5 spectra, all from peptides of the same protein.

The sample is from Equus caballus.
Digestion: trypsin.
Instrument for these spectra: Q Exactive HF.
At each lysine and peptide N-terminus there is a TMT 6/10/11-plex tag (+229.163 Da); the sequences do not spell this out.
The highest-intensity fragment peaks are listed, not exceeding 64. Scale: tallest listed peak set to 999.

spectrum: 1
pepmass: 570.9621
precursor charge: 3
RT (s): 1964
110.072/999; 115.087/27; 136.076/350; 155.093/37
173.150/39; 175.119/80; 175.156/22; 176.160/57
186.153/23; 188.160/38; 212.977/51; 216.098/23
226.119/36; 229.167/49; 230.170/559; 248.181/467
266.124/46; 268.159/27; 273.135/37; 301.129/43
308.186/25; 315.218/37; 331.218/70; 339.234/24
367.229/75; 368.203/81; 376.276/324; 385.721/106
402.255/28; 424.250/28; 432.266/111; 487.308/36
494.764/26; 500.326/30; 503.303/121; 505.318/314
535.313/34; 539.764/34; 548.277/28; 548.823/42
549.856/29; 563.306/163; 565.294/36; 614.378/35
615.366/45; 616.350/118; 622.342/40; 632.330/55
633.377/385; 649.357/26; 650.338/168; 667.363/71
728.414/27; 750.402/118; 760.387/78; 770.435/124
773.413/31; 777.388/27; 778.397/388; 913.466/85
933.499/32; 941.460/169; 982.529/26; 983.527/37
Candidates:
1. TTMSQYHQEK 99%
Peak labels: y1 376.276, y2 505.318, y3 633.377, y4 770.435, y4^2 385.721, y5 933.499, b1 331.218, b2 432.266, b3 563.306, b4 650.338, b5 778.397, b6 941.460, b7^2 539.764, y2-18 487.308, y3-18 615.366, y3-17 616.350, y3-18^2 308.186, b4-18 632.330, b5-18 760.387, a3 535.313, a4 622.342, a5 750.402, a6 913.466, precursor-17^3 565.294, int(SQ) 216.098, int(HQ) 266.124, int(YH-28) 273.135, int(YH) 301.129, immonium H 110.072, immonium Y 136.076, cleaved tag 230.170

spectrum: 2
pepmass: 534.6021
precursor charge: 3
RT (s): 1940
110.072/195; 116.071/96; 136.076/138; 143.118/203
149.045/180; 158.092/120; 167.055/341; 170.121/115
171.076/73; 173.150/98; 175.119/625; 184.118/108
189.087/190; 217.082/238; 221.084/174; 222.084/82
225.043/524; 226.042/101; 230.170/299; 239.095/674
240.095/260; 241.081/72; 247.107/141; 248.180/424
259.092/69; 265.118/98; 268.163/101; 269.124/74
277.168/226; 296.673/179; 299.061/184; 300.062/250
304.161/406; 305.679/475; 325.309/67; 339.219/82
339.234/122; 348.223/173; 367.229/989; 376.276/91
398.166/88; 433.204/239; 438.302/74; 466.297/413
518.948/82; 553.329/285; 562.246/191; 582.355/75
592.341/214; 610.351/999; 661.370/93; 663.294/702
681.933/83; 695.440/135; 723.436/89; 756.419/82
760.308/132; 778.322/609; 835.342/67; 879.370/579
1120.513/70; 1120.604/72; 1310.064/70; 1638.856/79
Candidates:
1. HVSGITDTEEER 99%
Peak labels: y1 175.119, y2 304.161, y3 433.204, y4 562.246, y5 663.294, y6 778.322, y7 879.370, b1 367.229, b1^2 184.118, b2 466.297, b3 553.329, b3^2 277.168, b4 610.351, b4^2 305.679, b5 723.436, y1-17 158.092, y6-18 760.308, b3-18^2 268.163, b4-18 592.341, b4-18^2 296.673, a1 339.234, a2 438.302, a4 582.355, a5 695.440, int(TD-28) 189.087, int(TD) 217.082, int(EE-18) 241.081, int(EE) 259.092, immonium H 110.072, cleaved tag 230.170

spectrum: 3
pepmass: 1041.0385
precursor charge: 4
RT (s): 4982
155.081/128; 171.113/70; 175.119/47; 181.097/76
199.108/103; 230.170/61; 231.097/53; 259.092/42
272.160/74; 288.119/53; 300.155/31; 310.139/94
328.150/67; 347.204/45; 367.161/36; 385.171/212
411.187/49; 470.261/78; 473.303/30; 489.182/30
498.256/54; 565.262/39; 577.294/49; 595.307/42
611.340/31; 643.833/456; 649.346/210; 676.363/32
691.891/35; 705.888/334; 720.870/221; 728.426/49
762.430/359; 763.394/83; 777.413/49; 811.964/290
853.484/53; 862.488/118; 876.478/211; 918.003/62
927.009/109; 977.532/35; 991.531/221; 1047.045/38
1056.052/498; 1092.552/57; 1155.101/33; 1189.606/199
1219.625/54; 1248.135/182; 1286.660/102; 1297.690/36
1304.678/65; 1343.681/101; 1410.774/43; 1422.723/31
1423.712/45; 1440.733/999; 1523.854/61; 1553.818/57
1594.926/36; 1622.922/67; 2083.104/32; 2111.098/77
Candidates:
1. SRPSAPWTGQIIVTEEEPTEGIIPGPPTDLSVTEATR 99%
Peak labels: y1 175.119, y3 347.204, y5 577.294, y6 676.363, y7 763.394, y8 876.478, y10 1092.552, y11 1189.606, y11^2 595.307, y12 1286.660, y12^2 643.833, y13 1343.681, y14 1440.733, y14^2 720.870, y15 1553.818, y15^2 777.413, b2 473.303, b5 728.426, b10 1297.690, b10^2 649.346, b11 1410.774, b11^2 705.888, b12 1523.854, b12^2 762.430, b13 1622.922, b13^2 811.964, b14^2 862.488, b15^2 927.009, b17 2111.098, b17^2 1056.052, b19^2 1155.101, b20^2 1219.625, b21^2 1248.135, b22^2 1304.678, y14-18 1422.723, y14-17 1423.712, b14-18^2 853.484, b15-18^2 918.003, b17-18^2 1047.045, a13 1594.926, a17 2083.104, int(PG) 155.081, int(GI) 171.113, int(PT-18) 181.097, int(PT) 199.108, int(TE) 231.097, int(EE) 259.092, int(TEG) 288.119, int(EGI) 300.155, int(EPT-18) 310.139, int(EPT) 328.150, int(PTEG) 385.171, int(PPTD) 411.187, int(TEEE) 489.182, int(PTEGI) 498.256, int(PGPPTD) 565.262, int(PTEGII) 611.340, cleaved tag 230.170

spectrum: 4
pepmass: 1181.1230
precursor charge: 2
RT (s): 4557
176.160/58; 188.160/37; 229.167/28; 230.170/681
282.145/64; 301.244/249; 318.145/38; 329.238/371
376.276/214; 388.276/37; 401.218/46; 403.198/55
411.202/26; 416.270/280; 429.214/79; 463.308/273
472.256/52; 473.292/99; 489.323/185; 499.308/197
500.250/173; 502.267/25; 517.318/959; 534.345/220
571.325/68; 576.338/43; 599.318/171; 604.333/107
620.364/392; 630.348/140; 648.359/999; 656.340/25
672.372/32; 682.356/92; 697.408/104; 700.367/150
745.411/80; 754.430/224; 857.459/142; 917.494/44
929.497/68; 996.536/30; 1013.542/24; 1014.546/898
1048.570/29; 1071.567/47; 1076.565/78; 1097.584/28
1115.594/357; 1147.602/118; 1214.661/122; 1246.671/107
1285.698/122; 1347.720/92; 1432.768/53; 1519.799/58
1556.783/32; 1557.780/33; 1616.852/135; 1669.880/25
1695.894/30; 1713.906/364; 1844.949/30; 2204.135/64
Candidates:
1. VSTMPPSFAVTPYGYASK 99%
Peak labels: y1 376.276, y2 463.308, y3 534.345, y4 697.408, y5 754.430, y6 917.494, y7 1014.546, y8 1115.594, y9 1214.661, y10 1285.698, y11 1432.768, y12 1519.799, y13 1616.852, y14 1713.906, y14^2 857.459, y15 1844.949, b1 329.238, b2 416.270, b3 517.318, b4 648.359, b5 745.411, b7 929.497, b8 1076.565, b9 1147.602, b10 1246.671, b11 1347.720, y7-18 996.536, y8-18 1097.584, y9-17^2 599.318, y14-18 1695.894, b3-18 499.308, b4-18 630.348, a1 301.244, a2 388.276, a3 489.323, a4 620.364, a8 1048.570, int(PPS) 282.145, int(PYG) 318.145, int(PSFA) 403.198, int(PPSF) 429.214, int(PPSFA) 500.250, int(PSFAV) 502.267, cleaved tag 230.170

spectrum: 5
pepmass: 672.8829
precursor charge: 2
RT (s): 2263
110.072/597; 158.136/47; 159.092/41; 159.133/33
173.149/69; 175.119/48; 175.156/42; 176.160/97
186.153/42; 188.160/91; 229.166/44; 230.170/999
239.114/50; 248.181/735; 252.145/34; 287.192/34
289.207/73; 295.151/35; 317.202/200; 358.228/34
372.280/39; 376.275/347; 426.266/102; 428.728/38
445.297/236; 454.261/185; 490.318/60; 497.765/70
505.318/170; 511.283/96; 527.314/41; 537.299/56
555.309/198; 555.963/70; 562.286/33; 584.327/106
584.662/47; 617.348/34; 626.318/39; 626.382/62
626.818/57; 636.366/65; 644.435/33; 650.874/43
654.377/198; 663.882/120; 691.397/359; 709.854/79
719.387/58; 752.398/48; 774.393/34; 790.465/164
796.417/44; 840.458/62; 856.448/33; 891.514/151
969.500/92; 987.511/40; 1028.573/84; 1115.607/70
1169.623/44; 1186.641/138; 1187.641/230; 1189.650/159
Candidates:
1. SHTVWEK 99%
Peak labels: y1 376.275, y2 505.318, y3 691.397, y4 790.465, y5 891.514, y6 1028.573, b1 317.202, b2 454.261, b3 555.309, b4 654.377, b5 840.458, b6 969.500, b3-18 537.299, b4-18 636.366, a1 289.207, a2 426.266, a3 527.314, a4 626.382, precursor-18^2 663.882, int(HT) 239.114, immonium H 110.072, immonium W 159.092, cleaved tag 230.170

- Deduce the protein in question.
  Myomesin-1 (MYOM1, A0A9L0SLX0).